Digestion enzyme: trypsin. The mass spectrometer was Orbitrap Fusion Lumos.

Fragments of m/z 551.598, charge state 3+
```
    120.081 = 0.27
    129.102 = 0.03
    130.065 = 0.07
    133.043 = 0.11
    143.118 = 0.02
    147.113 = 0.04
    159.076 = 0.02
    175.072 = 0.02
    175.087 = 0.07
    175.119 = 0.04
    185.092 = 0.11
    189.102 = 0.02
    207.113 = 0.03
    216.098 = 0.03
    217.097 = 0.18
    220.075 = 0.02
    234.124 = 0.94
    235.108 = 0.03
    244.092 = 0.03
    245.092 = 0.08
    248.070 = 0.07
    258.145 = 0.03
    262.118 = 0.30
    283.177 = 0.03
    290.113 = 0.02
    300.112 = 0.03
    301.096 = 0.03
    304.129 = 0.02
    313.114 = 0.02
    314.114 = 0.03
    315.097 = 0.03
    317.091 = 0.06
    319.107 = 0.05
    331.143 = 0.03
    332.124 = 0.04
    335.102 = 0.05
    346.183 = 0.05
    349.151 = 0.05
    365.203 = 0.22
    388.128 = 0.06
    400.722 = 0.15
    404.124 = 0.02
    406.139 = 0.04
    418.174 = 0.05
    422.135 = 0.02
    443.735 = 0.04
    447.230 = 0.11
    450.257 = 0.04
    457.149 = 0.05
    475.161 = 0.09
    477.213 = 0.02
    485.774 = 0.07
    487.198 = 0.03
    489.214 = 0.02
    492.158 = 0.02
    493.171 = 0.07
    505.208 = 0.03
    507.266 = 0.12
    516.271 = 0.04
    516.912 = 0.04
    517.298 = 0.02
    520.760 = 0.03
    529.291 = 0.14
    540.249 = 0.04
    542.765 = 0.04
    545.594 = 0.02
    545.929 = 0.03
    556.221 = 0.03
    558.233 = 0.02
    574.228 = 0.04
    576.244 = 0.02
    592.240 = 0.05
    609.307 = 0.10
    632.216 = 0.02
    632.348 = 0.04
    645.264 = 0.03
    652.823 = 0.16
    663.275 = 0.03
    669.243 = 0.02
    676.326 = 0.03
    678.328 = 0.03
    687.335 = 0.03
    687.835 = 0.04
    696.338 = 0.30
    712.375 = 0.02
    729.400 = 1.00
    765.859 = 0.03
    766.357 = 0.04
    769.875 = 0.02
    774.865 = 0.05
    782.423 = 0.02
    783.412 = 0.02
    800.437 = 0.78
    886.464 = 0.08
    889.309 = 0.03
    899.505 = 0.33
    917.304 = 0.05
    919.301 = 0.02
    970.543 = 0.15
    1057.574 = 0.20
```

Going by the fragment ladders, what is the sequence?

The 3+ precursor ion, m/z 551.598, has neutral mass 1651.772 Da.

y-ion series, C-terminus onward, starting at 19.018 (water plus a proton):
y1 175.119: +156.101 = R
y3 346.183: +171.064 = a gap (could be G + N, in either order)
y4 447.230: +101.047 = T
y5 632.348: +185.118 = K(+57.02)
y6 729.400: +97.052 = P
y7 800.437: +71.037 = A
y8 899.505: +99.068 = V
y9 970.543: +71.038 = A
y10 1057.574: +87.031 = S
MH+ minus the last y ion: 595.21 = an unread stretch

The b-ion series, read from the N-terminus, with a start of 1.007 (one proton):
b2 262.118: +261.111 = a gap (could be F + N, in either order)
b3 349.151: +87.033 = S

Between the cleavages of b 349.151 and y 1057.574, by the precursor mass: 247.06 = a gap (could be C(+57.02) + S, in either order)

These singly charged ions give only part of the sequence: [261.111]S[247.06]SAVAPK[Carbamidomethyl]T[171.064]R.

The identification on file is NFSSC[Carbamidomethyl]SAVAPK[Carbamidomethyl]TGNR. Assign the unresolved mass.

NF accounts for the 261.111 gap (calc. 261.111).
SC[Carbamidomethyl] accounts for the 247.06 gap (calc. 247.063).
GN accounts for the 171.064 gap (calc. 171.064).
The peptide's calculated mass is 1651.774 Da.

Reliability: 90%
Explained peaks: 120.081 immonium F | 133.043 immonium C(cam) | 159.076 internal SA | 175.072 internal SS | 175.119 y1 | 207.113 internal FS-CO | 217.097 internal FS-H2O | 220.075 internal SC[Carbamidomethyl]-CO | 234.124 a2 | 235.108 internal FS | 245.092 b2-NH3 | 248.070 internal SC[Carbamidomethyl] | 258.145 internal SAV | 262.118 b2 | 283.177 internal PK[Carbamidomethyl] | 301.096 internal C[Carbamidomethyl]SA-H2O | 317.091 internal SSC[Carbamidomethyl]-H2O | 319.107 internal C[Carbamidomethyl]SA | 331.143 b3-H2O | 332.124 b3-NH3 | 335.102 internal SSC[Carbamidomethyl] | 346.183 y3 | 349.151 b3 | 365.203 y6²⁺ | 400.722 y7²⁺ | 406.139 internal SC[Carbamidomethyl]SA | 418.174 b4-H2O | 422.135 internal SSC[Carbamidomethyl]S | 447.230 y4 | 450.257 y8²⁺ | 485.774 y9²⁺ | 529.291 y10²⁺ | 545.594 p-H2O³⁺ | 545.929 p-NH3³⁺ | 609.307 y11²⁺ | 632.348 y5 | 652.823 y12²⁺ | 687.335 y13-H2O²⁺ | 687.835 y13-H2O²⁺ 13C | 696.338 y13²⁺ | 712.375 y6-NH3 | 729.400 y6 | 769.875 y14²⁺ | 782.423 y7-H2O | 783.412 y7-NH3 | 800.437 y7 | 899.505 y8 | 970.543 y9 | 1057.574 y10